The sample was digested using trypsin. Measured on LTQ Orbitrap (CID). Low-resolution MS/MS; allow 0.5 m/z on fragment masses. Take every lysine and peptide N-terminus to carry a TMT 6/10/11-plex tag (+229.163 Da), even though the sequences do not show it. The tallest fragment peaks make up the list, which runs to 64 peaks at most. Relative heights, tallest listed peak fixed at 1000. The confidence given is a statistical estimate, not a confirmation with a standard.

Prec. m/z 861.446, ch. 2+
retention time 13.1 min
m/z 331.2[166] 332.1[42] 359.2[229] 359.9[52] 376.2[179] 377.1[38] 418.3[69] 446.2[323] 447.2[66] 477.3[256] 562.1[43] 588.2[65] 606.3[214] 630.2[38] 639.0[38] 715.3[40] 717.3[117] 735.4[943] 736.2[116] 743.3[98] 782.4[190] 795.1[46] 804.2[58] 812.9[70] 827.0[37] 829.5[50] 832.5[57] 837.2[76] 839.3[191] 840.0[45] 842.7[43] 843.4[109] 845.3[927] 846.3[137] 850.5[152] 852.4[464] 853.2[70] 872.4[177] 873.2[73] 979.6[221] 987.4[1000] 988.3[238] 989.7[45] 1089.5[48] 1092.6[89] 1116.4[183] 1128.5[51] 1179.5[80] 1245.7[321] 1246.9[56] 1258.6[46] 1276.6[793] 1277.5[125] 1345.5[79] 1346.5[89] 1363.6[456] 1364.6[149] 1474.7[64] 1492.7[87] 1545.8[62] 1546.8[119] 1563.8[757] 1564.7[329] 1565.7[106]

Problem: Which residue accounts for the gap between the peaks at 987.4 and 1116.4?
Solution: The residue matching the gap of 129.0 is glutamate (E), residue mass 129.0.

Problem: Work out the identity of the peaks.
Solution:
376.2,y(1) +K
477.3,y(2) +T
606.3,y(3) +E
735.4,y(4) +E
850.5,y(5) +D
979.6,y(6) +E
1092.6,y(7) +L
1179.5,y(8) +S
1276.6,y(9) +P
639.0,y(9)++
1363.6,y(10) +S
359.2,b(1) +E
446.2,b(2) +S
630.2,b(4) +PS
743.3,b(5) +L
872.4,b(6) +E
987.4,b(7) +D
1116.4,b(8) +E
1245.7,b(9) +E
1346.5,b(10) +T
717.3,y(4)-H2O
832.5,y(5)-H2O
1258.6,y(9)-H2O
1345.5,y(10)-H2O
331.2,a(1)
418.3,a(2)
715.3,a(5)
852.4,p-H2O++
377.1,y(1) isotope
447.2,b(2) isotope
736.2,y(4) isotope
873.2,b(6) isotope
988.3,b(7) isotope
1246.9,b(9) isotope
1277.5,y(9) isotope
1364.6,y(10) isotope

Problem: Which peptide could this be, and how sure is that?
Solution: ESPSLEDEETK
Reliability: 99%

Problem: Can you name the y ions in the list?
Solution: y1, y2, y3, y4, y5, y6, y7, y8, y9 and y10.